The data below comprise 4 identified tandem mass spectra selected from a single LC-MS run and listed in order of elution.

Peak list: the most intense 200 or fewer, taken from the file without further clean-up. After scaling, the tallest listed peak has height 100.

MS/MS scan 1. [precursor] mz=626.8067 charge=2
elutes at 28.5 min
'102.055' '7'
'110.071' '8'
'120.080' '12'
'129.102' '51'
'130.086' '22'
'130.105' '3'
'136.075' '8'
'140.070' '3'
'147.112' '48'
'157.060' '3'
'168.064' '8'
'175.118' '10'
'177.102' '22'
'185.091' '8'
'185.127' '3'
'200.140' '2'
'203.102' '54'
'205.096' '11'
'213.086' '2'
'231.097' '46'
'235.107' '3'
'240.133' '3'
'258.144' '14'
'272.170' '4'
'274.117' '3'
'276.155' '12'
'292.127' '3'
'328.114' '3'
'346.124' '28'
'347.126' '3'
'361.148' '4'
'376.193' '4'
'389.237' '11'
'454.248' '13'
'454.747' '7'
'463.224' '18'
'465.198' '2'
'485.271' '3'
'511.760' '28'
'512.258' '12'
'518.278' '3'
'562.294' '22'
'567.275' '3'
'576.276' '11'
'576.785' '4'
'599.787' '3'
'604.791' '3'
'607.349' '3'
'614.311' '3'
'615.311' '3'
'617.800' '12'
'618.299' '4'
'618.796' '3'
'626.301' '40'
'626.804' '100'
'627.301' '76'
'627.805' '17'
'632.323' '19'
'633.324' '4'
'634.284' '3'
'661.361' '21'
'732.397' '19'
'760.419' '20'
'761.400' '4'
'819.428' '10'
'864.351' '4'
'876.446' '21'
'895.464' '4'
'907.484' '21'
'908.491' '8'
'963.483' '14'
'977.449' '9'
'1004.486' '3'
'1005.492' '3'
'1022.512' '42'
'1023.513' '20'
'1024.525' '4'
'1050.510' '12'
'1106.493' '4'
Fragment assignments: 102.055 imm(E), 120.080 imm(F), 129.102 y1-H2O, 130.086 y1-NH3, 130.105 y1-H2O M+1, 147.112 y1, 203.102 a2, 213.086 b2-H2O, 231.097 b2, 258.144 y2-H2O, 276.155 y2, 328.114 b3-H2O, 346.124 b3, 347.126 b3 M+1, 389.237 y3, 454.248 y7++, 454.747 y7++ M+1, 485.271 int KNEL, 511.760 y8++, 512.258 y8++ M+1, 518.278 y4, 567.275 y9-H2O++, 576.276 y9++, 614.311 y5-H2O, 617.800 precursor-H2O++, 618.299 precursor-H2O++ M+1, 618.796 precursor-H2O++ M+2, 626.804 precursor++, 627.301 precursor++ M+1, 627.805 precursor++ M+2, 632.323 y5, 633.324 y5 M+1, 760.419 y6, 907.484 y7, 908.491 y7 M+1, 977.449 b8, 1005.492 y8-NH3, 1022.512 y8, 1023.513 y8 M+1, 1024.525 y8 M+2, 1106.493 b9
Plausible peptides:
1. TEDFKNELEK | high, 99%
PTMs: none
Mass error: +0.4 ppm
Protein: Ubiquitin carboxyl-terminal hydrolase (100118820, A0A7M7TE66)
Position in protein: 59-68

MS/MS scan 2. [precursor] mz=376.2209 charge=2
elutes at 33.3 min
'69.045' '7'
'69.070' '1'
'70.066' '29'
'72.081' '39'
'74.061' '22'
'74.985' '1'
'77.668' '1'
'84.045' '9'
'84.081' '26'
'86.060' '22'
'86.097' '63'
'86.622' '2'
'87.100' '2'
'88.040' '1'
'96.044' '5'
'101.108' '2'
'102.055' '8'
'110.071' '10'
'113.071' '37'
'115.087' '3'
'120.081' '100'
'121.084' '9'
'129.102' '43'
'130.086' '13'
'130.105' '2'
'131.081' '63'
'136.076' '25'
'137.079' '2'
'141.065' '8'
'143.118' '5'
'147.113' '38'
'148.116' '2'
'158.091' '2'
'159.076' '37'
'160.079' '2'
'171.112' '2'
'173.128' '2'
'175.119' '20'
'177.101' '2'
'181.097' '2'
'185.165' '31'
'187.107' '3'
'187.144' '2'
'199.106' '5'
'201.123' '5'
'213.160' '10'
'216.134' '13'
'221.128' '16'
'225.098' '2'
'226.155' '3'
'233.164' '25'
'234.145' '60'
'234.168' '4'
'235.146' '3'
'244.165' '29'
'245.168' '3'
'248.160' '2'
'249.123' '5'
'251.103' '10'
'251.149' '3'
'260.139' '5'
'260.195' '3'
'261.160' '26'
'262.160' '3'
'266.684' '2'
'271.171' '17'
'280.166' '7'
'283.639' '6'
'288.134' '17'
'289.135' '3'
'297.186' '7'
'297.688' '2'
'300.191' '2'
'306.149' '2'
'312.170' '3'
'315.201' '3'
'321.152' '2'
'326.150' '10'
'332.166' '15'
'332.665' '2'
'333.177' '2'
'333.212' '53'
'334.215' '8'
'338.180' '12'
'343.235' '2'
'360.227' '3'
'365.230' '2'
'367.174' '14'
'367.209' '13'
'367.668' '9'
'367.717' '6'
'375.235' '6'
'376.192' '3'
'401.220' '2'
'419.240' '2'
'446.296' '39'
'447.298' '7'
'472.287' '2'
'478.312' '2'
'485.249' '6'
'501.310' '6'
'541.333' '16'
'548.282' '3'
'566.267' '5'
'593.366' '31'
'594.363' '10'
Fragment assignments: 72.081 imm(V), 74.061 imm(T), 84.081 imm(K-NH3), 86.097 imm(L/I), 87.100 imm(L/I) M+1, 101.108 imm(K), 120.081 imm(F), 121.084 imm(F) M+1, 129.102 y1-H2O, 130.086 y1-NH3, 130.105 y1-H2O M+1, 131.081 a2, 141.065 b2-H2O, 147.113 y1, 148.116 y1 M+1, 159.076 b2, 160.079 b2 M+1, 185.165 int LV-CO, 187.107 int VS, 213.160 int LV, 216.134 y2-H2O, 221.128 int TF-CO, 233.164 int FL-CO, 234.145 y2, 234.168 int FL-CO M+1, 235.146 y2 M+1, 249.123 int TF, 261.160 int FL, 288.134 b3-H2O, 289.135 b3-H2O M+1, 297.186 y5++, 297.688 y5++ M+1, 300.191 int LVS, 315.201 y3-H2O, 333.212 y3, 334.215 y3 M+1, 360.227 int FLV, 401.220 b4-H2O, 446.296 y4, 447.298 y4 M+1, 593.366 y5
Plausible peptides:
1. GTFLVSK | fairly high, 95%
PTMs: none
Mass error: -0.5 ppm
Protein: Hydroxysteroid dehydrogenase-like protein 2 (100117097, A0A7M7G8R7)
Position in protein: 127-133
Probable second peptide in the scan: KVHIVELMR (3+), giving 175.119 y1, 365.230 b3, 419.240 y3, 478.312 b4, 548.282 y4

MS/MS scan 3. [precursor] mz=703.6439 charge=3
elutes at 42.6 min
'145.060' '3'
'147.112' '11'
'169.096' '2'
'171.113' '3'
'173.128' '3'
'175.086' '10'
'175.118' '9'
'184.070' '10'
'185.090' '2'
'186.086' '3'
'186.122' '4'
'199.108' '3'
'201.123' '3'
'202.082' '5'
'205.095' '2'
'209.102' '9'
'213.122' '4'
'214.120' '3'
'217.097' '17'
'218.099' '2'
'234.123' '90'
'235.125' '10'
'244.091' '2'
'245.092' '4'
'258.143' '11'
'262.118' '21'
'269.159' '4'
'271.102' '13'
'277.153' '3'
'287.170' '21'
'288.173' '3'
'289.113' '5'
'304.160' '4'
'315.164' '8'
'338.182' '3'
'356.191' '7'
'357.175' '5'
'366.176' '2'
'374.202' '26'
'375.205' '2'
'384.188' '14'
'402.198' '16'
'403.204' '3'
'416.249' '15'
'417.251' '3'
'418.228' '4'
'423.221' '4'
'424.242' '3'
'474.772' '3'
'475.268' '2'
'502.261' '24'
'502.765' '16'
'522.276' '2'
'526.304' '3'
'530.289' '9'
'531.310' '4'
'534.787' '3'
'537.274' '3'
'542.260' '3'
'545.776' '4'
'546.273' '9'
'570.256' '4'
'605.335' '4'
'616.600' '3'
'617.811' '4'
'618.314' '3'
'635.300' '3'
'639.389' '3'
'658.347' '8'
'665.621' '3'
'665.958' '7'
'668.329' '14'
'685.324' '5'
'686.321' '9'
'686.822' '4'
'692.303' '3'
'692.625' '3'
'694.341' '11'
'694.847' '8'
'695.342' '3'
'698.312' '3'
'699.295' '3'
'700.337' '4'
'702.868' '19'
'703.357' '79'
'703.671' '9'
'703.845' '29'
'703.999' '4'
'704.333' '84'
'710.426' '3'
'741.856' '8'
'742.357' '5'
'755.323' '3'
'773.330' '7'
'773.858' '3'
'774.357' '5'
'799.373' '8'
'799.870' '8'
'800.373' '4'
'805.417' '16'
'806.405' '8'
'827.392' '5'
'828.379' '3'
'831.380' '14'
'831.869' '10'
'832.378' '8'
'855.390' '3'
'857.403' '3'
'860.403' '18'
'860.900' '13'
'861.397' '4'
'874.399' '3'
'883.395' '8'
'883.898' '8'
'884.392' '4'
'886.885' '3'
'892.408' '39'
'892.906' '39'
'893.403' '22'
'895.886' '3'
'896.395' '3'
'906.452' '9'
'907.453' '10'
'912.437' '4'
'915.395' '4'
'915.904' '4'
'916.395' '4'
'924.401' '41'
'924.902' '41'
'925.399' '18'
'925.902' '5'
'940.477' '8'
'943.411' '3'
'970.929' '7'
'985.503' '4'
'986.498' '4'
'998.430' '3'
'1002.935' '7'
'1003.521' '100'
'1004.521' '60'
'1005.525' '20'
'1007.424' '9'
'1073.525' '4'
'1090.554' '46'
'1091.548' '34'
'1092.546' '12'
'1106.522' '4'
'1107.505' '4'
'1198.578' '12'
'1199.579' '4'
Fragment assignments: 147.112 y1, 234.123 a2, 235.125 a2 M+1, 245.092 b2-NH3, 258.143 y2-H2O, 262.118 b2, 423.221 y3, 534.787 y8++, 570.256 y4, 616.600 y15+++, 635.300 y5-CH4SO, 665.621 y16+++, 699.295 y5, 700.337 y11++, 741.856 y12-CH4SO++, 742.357 y12-CH4SO++ M+1, 773.858 y12++, 774.357 y12++ M+1, 827.392 y6, 886.885 y14-H2O++, 895.886 y14++, 896.395 y14++ M+1, 915.395 y15-H2O++, 915.904 y15-H2O++ M+1, 924.401 y15++, 924.902 y15++ M+1, 925.399 y15++ M+2, 925.902 y15++ M+3, 940.477 y7
Plausible peptides:
1. NFGEDM[Oxidation]TDDKLKEM[Oxidation]FEK | high, 99%
PTMs: oxidation on M6 and oxidation on M14
Mass error: +1.0 ppm
Protein: Polyadenylate-binding protein (100113726, A0A7M7J6Q0)
Position in protein: 198-214
Probable second peptide in the scan: GSGLSPTFQNPTAK (2+), giving 145.060 b2, 202.082 b3, 315.164 b4, 402.198 b5, 416.249 y4, 530.289 y5, 658.347 y6, 805.417 y7, 1003.521 y9, 1090.554 y10

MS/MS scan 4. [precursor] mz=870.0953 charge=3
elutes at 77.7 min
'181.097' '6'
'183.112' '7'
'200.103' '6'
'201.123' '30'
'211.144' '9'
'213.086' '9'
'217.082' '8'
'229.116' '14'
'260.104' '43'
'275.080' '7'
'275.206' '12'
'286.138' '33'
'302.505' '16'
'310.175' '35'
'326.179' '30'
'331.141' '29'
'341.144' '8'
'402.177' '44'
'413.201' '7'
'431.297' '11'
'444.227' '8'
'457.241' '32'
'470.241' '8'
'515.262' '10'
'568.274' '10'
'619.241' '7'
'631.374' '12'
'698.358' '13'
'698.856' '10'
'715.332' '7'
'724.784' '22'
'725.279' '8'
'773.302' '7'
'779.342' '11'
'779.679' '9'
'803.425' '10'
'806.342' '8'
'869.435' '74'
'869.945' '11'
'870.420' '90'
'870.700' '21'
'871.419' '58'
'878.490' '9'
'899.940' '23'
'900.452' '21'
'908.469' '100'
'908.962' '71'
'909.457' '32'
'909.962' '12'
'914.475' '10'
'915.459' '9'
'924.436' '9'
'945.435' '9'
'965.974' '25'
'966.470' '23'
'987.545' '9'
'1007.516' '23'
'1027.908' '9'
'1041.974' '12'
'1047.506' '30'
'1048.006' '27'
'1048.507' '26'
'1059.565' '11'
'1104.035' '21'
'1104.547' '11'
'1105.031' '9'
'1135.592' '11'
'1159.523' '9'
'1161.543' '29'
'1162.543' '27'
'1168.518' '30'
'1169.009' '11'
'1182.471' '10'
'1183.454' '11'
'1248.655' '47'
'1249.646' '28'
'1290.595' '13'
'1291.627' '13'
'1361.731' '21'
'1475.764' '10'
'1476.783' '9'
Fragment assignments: 213.086 int DP, 260.104 b3, 275.206 y2, 286.138 int EGV, 331.141 b4, 341.144 int PDQ, 402.177 b5, 431.297 y4, 515.262 b6, 631.374 y6, 899.940 y16-NH3++, 908.469 y16++, 965.974 y17++, 966.470 y17++ M+1, 987.545 y9, 1047.506 y18++, 1048.006 y18++ M+1, 1048.507 y18++ M+2, 1104.035 y19++, 1248.655 y11, 1361.731 y12, 1475.764 y13
Plausible peptides:
1. AGMAAIYDPDQNINFNELAEGVKK | high, 99%
PTMs: none
Mass error: +0.1 ppm
Protein: Very long-chain fatty acid transport protein (100119540, A0A7M7H2M5)
Position in protein: 535-558

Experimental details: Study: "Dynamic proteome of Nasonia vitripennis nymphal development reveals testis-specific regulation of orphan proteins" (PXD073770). The sample was obtained from Nasonia vitripennis. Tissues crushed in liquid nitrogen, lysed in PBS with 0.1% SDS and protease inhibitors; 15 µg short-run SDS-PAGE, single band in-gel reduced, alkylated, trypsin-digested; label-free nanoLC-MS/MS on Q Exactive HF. enzyme=trypsin. Run on Q Exactive HF.